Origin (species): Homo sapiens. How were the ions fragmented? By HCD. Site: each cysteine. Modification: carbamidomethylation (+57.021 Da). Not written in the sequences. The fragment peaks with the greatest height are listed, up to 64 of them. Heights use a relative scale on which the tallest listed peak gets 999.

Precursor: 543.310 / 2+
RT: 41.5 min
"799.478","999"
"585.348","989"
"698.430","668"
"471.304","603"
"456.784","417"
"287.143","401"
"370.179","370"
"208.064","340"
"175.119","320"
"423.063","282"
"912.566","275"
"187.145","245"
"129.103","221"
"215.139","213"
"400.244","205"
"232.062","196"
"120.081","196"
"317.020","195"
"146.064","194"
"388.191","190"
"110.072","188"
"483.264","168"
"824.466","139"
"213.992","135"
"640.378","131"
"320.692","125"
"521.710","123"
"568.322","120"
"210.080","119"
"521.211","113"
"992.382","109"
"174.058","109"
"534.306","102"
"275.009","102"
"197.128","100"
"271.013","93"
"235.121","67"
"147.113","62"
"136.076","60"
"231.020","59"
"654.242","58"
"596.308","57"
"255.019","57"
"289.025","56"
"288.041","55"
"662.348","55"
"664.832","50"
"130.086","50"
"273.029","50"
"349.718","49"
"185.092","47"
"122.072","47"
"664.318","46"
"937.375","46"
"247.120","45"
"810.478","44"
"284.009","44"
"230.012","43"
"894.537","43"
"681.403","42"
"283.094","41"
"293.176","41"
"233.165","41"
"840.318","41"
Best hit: (+42.01)-MLTINPAKR, secure
Chemical formula: C47H84N14O13S
Theoretical neutral mass: 1084.6063 Da
Backbone bonds with an ion: 6 of 8
Residues whose order the peaks leave open: P6-K8
Peak assignments: y1 = 175.119, y4 = 471.304, y5 = 585.348, y5++ = 293.176, y6 = 698.430, y6++ = 349.718, y7 = 799.478, y7++ = 400.244, y8 = 912.566, y8++ = 456.784, b1 = 174.058, b2 = 287.143, b3 = 388.191, y5-NH3 = 568.322, y6-NH3 = 681.403, b3-H2O = 370.179, b4-H2O = 483.264, a1 = 146.064, precursor-H2O++ = 534.306, LT-CO internal = 187.145, LT-H2O internal = 197.128, LT internal = 215.139